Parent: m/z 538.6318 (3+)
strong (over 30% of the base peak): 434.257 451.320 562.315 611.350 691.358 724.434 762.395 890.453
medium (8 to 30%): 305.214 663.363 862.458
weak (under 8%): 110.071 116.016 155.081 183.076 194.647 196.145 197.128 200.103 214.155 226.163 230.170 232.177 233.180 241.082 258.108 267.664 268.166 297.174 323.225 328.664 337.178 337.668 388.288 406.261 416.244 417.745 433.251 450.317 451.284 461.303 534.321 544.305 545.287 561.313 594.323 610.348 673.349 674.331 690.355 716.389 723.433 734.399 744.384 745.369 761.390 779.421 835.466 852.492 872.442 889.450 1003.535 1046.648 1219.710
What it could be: {"(+304.21)-EQEAQIC(+57.02)K(+304.21)": "99%"}
PTMs: a TMTpro tag on the N-terminus, carbamidomethylation on C7 and a TMTpro tag on K8
Error: -0.3 ppm
Cleavages seen: 7 of 7
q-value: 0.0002
Precursor neutral mass: 1612.874 Da
Fragment annotation:
451.320 y_1
226.163 y_1^2
611.350 y_2
724.434 y_3
852.492 y_4
434.257 b_1
562.315 b_2
691.358 b_3
762.395 b_4
890.453 b_5
1003.535 b_6
594.323 y_2-17
835.466 y_4-17
544.305 b_2-18
545.287 b_2-17
673.349 b_3-18
674.331 b_3-17
744.384 b_4-18
745.369 b_4-17
872.442 b_5-18
406.261 a_1
534.321 a_2
663.363 a_3
734.399 a_4
862.458 a_5
200.103 int AQ
258.108 int QE
305.214 tag ion

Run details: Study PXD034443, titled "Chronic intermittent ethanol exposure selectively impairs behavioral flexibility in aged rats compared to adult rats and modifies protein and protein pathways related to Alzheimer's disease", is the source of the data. Organism(s): Rattus norvegicus. The sample: material: hippocampus; time: young adult (8 weeks old at start); tmt mix: ethanol gavage and water gavage rats; fraction: 17. Proteolysis was carried out with trypsin. The instrument was Q Exactive HF.